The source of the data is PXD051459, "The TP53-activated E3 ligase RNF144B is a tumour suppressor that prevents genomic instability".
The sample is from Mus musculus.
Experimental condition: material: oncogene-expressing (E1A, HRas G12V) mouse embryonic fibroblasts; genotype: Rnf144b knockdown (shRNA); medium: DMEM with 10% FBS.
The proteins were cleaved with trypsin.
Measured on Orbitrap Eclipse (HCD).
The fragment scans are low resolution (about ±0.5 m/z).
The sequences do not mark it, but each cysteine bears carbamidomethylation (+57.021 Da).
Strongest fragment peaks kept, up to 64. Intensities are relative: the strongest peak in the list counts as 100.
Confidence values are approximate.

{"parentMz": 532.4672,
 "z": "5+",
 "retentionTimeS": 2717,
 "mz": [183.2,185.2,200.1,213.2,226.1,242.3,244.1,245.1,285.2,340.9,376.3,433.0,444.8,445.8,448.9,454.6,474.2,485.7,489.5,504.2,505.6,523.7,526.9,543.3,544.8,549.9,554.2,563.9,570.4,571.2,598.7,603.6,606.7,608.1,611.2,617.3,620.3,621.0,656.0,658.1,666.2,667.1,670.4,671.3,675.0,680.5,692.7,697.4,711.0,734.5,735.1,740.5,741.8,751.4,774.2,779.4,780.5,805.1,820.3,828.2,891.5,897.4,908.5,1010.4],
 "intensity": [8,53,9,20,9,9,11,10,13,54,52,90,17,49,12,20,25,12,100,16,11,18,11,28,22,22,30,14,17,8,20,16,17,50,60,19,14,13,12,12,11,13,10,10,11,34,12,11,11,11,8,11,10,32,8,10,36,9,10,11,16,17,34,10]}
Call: VLQVECHPYLAQNELIAHCHAR, very strong, 99%
Calculated monoisotopic mass: 2657.2955 Da
Precursor mass error: +1.5 ppm
Matched intensity: 38%
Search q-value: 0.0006
Order taken from the database: V1-L2, Q3-Y9, Q12-E14, C19-R22
Annotated peaks: 543.3 = y4+; 680.5 = y5+; 340.9 = y5++; 751.4 = y6+; 376.3 = y6++; 433.0 = y7++; 489.5 = y8++; 675.0 = y11++; 213.2 = b2+; 563.9 = b9++; 620.3 = b10++; 656.0 = b11++; 185.2 = a2+